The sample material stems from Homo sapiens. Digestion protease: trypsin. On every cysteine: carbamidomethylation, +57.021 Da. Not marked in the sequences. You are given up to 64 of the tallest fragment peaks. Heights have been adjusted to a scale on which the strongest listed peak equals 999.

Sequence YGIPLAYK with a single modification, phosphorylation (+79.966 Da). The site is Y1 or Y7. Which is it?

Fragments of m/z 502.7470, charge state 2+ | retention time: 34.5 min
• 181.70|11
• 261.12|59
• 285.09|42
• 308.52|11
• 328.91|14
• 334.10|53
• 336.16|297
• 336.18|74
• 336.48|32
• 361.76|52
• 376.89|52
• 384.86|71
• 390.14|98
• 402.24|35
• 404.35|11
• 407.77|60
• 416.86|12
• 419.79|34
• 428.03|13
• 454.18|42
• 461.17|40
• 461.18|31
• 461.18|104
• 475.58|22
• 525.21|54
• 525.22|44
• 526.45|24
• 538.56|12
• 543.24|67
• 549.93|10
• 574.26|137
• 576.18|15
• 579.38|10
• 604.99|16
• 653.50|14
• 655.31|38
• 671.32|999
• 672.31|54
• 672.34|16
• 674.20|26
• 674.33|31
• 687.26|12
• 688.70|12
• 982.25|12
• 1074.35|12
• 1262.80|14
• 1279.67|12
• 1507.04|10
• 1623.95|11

The site is Y7, that is, YGIPLAY(ph)K. Agreement with y5²⁺ at 336.16, y4 at 574.26 and y5 at 671.32 is found for Y7 but not for Y1.

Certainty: 0.99
What each peak is:
| m/z | ion |
|---|---|
| 336.16 | y5²⁺ |
| 390.14 | y2 |
| 461.18 | y3 |
| 525.21 | internal-PLAY(ph) |
| 574.26 | y4 |
| 671.32 | y5 |